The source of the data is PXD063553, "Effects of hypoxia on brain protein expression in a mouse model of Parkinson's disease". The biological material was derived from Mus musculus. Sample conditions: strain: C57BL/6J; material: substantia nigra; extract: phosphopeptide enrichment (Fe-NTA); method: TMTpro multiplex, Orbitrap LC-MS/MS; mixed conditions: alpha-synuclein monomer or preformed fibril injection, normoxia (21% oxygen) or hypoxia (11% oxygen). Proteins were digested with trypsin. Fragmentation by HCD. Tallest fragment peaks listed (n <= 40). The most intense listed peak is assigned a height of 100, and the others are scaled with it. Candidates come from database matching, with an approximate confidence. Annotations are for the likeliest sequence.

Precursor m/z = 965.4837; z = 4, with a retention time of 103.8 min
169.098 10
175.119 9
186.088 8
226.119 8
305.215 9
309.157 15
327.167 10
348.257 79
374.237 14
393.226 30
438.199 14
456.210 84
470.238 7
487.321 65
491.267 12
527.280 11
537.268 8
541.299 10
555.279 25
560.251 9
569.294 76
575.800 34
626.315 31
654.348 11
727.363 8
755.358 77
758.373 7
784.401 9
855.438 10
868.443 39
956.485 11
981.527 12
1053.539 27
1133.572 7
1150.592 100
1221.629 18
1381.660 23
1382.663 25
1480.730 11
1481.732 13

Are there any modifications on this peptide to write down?
Yes, this peptide carries a TMTpro tag on the N-terminus, trioxidation on C1, carbamidomethylation on C7 and carbamidomethylation on C22.

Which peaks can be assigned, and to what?
mz,ion
175.119,y(1) +R
393.226,y(3) +FA
784.401,y(6) +YID
855.438,y(7) +A
956.485,y(8) +T
1053.539,y(9) +P
1150.592,y(10) +P
575.800,y(10)++
1221.629,y(11) +A
1381.660,y(12) +C(cam)
1480.730,y(13) +V
456.210,b(1) +(tmtpro)-C(triox)
569.294,b(2) +L
626.315,b(3) +G
755.358,b(4) +E
868.443,b(5) +L
981.527,b(6) +I
470.238,y(8)-NH3++
1133.572,y(10)-NH3
541.299,a(2)
727.363,a(4)
169.098,internal-PA
186.088,internal-NA
226.119,internal-PAG
327.167,internal-PAGT
555.279,internal-PAGTEV
305.215,intact tag
1382.663,y(12) 13C
1481.732,y(13) 13C

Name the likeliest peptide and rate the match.
1) (tmtpro)-C(triox)LGELIC(cam)TLNAANVPAGTEVVC(cam)APPTAYIDFAR (prob. 90%)

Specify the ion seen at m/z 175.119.
m/z 175.119 = y(1); the last residue (R), charge 1+.

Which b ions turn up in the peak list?
b1, b2, b3, b4, b5 and b6.

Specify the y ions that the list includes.
y1, y3, y6, y7, y8, y9, y10, y11, y12 and y13.